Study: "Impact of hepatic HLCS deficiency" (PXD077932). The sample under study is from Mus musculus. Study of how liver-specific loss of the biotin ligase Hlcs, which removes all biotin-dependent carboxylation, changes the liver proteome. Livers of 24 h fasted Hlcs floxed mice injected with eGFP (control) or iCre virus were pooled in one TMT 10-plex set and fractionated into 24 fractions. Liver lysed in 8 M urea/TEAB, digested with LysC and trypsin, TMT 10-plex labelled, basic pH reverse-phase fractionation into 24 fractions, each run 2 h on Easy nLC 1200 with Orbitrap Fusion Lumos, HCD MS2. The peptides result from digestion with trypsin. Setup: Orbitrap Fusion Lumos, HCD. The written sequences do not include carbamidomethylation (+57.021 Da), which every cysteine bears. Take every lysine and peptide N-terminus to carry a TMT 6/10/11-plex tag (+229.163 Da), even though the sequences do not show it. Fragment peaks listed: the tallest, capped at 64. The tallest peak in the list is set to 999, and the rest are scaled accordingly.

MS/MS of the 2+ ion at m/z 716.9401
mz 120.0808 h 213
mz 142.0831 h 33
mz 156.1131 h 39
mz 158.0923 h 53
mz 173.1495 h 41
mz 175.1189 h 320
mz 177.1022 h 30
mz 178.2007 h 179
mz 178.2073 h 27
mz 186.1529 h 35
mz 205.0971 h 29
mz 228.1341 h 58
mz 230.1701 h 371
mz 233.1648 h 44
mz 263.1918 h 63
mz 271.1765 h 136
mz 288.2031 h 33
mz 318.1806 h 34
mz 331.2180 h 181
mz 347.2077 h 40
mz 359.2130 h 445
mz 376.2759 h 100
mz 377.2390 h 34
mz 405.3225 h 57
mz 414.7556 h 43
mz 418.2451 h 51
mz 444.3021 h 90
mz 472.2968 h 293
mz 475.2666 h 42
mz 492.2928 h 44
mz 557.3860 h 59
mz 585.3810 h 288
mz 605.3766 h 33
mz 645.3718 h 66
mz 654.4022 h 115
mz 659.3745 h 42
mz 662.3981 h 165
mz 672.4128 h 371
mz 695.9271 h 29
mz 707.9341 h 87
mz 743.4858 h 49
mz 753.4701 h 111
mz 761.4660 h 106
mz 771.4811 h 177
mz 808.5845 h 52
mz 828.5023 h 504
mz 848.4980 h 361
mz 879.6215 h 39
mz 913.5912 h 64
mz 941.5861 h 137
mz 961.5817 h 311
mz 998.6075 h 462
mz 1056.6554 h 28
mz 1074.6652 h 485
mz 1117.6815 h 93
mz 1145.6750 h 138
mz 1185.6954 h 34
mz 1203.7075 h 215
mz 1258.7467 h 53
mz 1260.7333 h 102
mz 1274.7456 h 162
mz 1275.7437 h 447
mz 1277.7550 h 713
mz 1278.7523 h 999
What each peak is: b6 at 828.5023 | y10 at 1074.6652 | b8 at 998.6075 | b1 at 359.2130 | whole tag at 230.1701 | b4 at 672.4128 | y8 at 848.4980 | y1 at 175.1189 | y9 at 961.5817 | b2 at 472.2968 | b3 at 585.3810 | immonium F at 120.0808 | a1 at 331.2180 | b5 at 771.4811 | y6 at 662.3981 | b9 at 1145.6750 | b7 at 941.5861 | y2-NH3 at 271.1765 | b4-H2O at 654.4022 | b5-H2O at 753.4701 | y7 at 761.4660 | a9 at 1117.6815 | a2 at 444.3021 | precursor-H2O^2 at 707.9341 | y6-NH3 at 645.3718 | a7 at 913.5912 | a3 at 557.3860 | internal GLG at 228.1341 | y1-NH3 at 158.0923 | y3-NH3 at 418.2451 | a5 at 743.4858 | y4 at 492.2928 | y4-NH3 at 475.2666 | internal LGF at 318.1806 | y5 at 605.3766 | y2 at 288.2031 | internal GF-CO at 177.1022 | internal GF at 205.0971 | y10-H2O at 1056.6554
Rank 1: ELLSVGLGFLR
Confidence: confident, 99%
Competing matches: none found
Bonds covered: 10 of 10
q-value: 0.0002
Protein: Protein LYRIC (Mtdh, Q80WJ7)
Neutral mass: 1431.866 Da
Order not fixed by the main ion series: none